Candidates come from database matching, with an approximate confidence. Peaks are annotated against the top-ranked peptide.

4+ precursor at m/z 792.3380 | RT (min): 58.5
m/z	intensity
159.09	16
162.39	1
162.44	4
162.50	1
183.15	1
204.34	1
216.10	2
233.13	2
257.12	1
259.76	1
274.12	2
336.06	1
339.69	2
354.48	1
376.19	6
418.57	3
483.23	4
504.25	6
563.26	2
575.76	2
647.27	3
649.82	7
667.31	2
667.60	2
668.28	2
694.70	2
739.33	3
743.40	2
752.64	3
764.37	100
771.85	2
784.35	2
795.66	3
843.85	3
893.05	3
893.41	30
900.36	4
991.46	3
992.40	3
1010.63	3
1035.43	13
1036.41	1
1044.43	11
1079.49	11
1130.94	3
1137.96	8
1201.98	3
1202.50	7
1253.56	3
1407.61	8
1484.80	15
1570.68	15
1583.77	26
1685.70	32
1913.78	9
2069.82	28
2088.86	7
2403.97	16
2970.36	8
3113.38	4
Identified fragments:
- y4, 376.19
- y5 +Q, 504.25
- y6 +Y, 667.31
- y7 +P, 764.37
- y8 +E, 893.41
- y9 +W, 1079.49
- y11 +SS, 1253.56
- b5, 483.23
- b12++, 647.27
- b14 +GG, 1407.61
- b15 +Y, 1570.68
- b16 +D, 1685.70
- b17++ +N, 900.36
- b18 +N, 1913.78
- b19+++ +S, 667.60
- b20++ +S, 1044.43
- b22++ +WE, 1201.98
- b19-NH3++, 992.40
- b20-H2O, 2069.82
- b20-H2O++, 1035.43
- internal SW, 274.12
- imm W, 159.09
Candidate: GRPGDRYESMSGGGYDNNSSWEPYQSGGR (99%)
Modifications: none
Chemical formula: C131H188N42O49S
Calculated monoisotopic mass: 3165.3231 Da
Intensity explained: 66%
Bond coverage: 14 of 28
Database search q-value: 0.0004
Source protein: Heterogeneous nuclear ribonucleoprotein K (LOC113083953, A0A6P6NNR4)
Precursor neutral mass: 3165.323 Da
Residues the ladder does not order: G1-D5, R6-G12, S26-R29

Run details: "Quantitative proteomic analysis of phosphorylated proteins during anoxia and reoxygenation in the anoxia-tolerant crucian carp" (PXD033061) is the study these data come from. Sample species: Carassius carassius. Experimental condition: material: brain; extract: phosphopeptides (TiO2 enrichment). The proteins underwent trypsin digestion. MS used: Q Exactive.